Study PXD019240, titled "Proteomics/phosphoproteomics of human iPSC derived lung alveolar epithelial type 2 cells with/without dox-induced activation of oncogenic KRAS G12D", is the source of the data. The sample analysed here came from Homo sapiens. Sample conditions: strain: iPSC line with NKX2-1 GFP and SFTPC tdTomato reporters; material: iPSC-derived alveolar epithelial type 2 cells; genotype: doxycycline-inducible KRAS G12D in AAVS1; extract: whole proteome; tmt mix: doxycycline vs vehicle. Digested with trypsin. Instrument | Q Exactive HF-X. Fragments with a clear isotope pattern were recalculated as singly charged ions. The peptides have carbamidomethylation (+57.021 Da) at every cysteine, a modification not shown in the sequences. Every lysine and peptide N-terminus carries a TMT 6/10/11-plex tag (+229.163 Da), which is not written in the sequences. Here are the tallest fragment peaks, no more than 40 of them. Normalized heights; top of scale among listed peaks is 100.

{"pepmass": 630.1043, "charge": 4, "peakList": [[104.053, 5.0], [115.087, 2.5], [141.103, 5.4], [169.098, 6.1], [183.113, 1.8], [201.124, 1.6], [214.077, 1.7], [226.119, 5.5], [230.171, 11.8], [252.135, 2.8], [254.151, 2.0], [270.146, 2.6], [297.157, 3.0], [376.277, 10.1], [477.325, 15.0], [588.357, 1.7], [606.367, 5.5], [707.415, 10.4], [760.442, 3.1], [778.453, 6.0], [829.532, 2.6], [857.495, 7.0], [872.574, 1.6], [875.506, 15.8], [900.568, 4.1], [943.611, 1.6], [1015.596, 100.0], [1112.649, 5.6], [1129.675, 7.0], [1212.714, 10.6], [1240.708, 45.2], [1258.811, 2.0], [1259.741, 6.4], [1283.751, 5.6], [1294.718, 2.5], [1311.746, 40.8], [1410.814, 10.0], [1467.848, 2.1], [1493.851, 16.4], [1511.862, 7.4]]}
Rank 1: KQNADPQAVTMPATETK
Assignment confidence: high, 99%
Elemental formula: C100[13C]12H188N25[15N]3O34S
Monoisotopic mass: 2516.3877 Da
Error: +0.2 ppm
Share of listed intensity explained: 94%
Backbone bonds with an ion: 14 of 16
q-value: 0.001
Species: Homo sapiens
Order not fixed by the main ion series: K1-N3
Assigned peaks:
m/z 104.053: immonium M
m/z 141.103: PA-CO internal
m/z 169.098: PA internal
m/z 183.113: VT-H2O internal
m/z 201.124: VT internal
m/z 226.119: PQ internal
m/z 230.171: intact tag
m/z 252.135: PAT-H2O internal
m/z 270.146: PAT internal
m/z 297.157: PQA internal
m/z 376.277: y1+
m/z 477.325: y2+
m/z 588.357: y3-H2O+
m/z 606.367: y3+
m/z 707.415: y4+
m/z 760.442: y5-H2O+
m/z 778.453: y5+
m/z 829.532: b3+
m/z 857.495: y6-H2O+
m/z 872.574: a4+
m/z 875.506: y6+
m/z 900.568: b4+
m/z 1015.596: b5+
m/z 1112.649: b6+
m/z 1212.714: a7+
m/z 1240.708: b7+
m/z 1283.751: a8+
m/z 1294.718: b8-NH3+
m/z 1311.746: b8+
m/z 1410.814: b9+
m/z 1493.851: b10-H2O+
m/z 1511.862: b10+